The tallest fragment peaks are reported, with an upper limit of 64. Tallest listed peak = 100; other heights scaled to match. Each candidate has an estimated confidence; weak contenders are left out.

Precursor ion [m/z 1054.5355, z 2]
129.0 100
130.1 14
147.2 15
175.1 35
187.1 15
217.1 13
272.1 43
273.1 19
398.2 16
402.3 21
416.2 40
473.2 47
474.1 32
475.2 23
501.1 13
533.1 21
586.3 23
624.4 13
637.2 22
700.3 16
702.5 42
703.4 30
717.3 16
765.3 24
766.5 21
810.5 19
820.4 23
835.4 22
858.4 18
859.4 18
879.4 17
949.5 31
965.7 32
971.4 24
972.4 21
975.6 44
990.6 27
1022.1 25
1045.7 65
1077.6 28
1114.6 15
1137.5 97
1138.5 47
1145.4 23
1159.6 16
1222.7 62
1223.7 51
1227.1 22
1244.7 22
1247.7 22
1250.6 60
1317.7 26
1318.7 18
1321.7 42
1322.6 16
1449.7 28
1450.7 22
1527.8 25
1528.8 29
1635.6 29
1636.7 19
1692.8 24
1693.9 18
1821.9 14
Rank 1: SAKEGGEQAISTEAYIALNR (confidence 99%)
Chemical formula: C89H146N26O33 | Mass error: +0.9 ppm | Matched intensity: 44% | Backbone bonds with an ion: 12 of 19 | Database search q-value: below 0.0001 | Neutral mass: 2107.056 Da | Order taken from the database: S1-A2, G5-E7, S11-T12, A14-Y15, I16-A17, L18-N19
Fragment matches:
y1: 175.1
y2-NH3: 272.1
b4-H2O: 398.2
y3: 402.3
b4: 416.2
y4 or b5: 473.2
y5: 586.3
y7: 820.4
b9: 858.4
y8: 949.5
b10: 971.4
y18 2+: 975.6
precursor-H2O 2+: 1045.7
y10: 1137.5
y10 isotope: 1138.5
b12: 1159.6
y11: 1250.6
y12: 1321.7
y12 isotope: 1322.6
y13: 1449.7
y13 isotope: 1450.7
y16: 1692.8
y16 isotope: 1693.9
y17: 1821.9

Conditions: Peptides were produced with trypsin as the protease. Recorded with HCD fragmentation (instrument: Orbitrap Fusion). Fragment tolerance: 0.5 m/z.